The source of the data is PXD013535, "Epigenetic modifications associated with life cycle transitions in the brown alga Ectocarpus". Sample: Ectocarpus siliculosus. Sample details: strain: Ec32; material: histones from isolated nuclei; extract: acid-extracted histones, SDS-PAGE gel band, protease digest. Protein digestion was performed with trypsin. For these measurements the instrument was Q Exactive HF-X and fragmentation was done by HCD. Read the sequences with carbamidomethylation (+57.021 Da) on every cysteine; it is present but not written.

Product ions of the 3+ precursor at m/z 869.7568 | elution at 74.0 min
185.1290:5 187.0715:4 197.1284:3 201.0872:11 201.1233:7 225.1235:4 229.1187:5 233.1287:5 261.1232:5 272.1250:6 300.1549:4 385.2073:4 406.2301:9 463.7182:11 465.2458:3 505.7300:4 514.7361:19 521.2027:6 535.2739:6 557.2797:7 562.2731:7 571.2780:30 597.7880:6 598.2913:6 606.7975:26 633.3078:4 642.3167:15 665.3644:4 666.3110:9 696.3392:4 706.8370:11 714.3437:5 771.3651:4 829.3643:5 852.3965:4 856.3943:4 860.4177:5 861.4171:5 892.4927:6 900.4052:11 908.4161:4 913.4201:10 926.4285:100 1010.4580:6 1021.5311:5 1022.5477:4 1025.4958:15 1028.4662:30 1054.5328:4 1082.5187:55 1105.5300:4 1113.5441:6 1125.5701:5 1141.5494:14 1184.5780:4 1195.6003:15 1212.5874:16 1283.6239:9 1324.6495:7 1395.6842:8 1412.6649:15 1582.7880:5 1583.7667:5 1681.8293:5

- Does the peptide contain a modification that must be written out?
  None to report.

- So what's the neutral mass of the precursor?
  2606.249 Da, found by subtracting 1.00728 from the m/z and multiplying the difference by 3.

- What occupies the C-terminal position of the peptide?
  K = lysine.

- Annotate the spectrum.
  * 185.1290 = int(LA)
* 187.0715 = int(EG)
* 197.1284 = int(VP)
* 201.0872 = int(AE)
* 201.1233 = a2
* 229.1187 = b2
* 233.1287 = int(PY-CO)
* 261.1232 = int(PY)
* 272.1250 = int(AAE)
* 300.1549 = b3
* 385.2073 = int(LAAE)
* 406.2301 = y4
* 463.7182 = y8++
* 505.7300 = b9-H2O++
* 514.7361 = b9++
* 535.2739 = y5
* 562.2731 = b10-H2O++
* 571.2780 = b10++
* 597.7880 = b11-H2O++
* 598.2913 = b11-H2O++ 13C
* 606.7975 = b11++
* 633.3078 = b12-H2O++
* 642.3167 = b12++
* 666.3110 = y6
* 706.8370 = b13++
* 714.3437 = b6
* 771.3651 = b7
* 900.4052 = b8
* 908.4161 = y8-H2O
* 926.4285 = y8
* 1010.4580 = b9-H2O
* 1025.4958 = y9
* 1028.4662 = b9
* 1082.5187 = y10
* 1141.5494 = b10
* 1195.6003 = y11
* 1212.5874 = b11
* 1283.6239 = b12
* 1324.6495 = y12
* 1395.6842 = y13
* 1412.6649 = b13
* 1681.8293 = b16

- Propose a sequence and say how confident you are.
  EVAREEGEQLAAELGVPYMETSAK
Match confidence: 0.99

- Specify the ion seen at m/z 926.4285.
  At m/z 926.4285 the ion is y8, which denotes the last 8 residues (PYMETSAK), charge 1+.

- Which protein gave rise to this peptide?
  Rab8D, RAB family GTPase (Rab8D, D7FJP9), residues 140 to 163.

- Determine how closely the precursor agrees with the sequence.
  The calculated m/z is 869.7584, so the error is -1.8 ppm.